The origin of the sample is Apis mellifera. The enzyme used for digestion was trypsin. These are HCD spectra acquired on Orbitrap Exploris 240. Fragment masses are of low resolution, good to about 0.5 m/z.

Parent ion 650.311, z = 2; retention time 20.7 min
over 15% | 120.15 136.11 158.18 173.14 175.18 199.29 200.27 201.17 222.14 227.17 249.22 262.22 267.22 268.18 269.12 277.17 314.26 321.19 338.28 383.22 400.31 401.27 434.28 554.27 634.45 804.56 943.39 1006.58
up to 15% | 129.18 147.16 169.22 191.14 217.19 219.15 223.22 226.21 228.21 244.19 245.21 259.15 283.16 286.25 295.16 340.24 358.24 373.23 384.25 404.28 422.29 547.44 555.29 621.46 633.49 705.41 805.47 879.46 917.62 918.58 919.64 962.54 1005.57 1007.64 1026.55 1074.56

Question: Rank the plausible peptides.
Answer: LLMSATEYEDK
Assignment confidence: almost certain, 99%

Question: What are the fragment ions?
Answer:
129.18	y1-H2O
136.11	immonium Y
147.16	y1
199.29	a2
227.17	b2
244.19	y2-H2O
245.21	y2-NH3
262.22	y2
340.24	b3-H2O
358.24	b3
373.23	y3-H2O
554.27	y4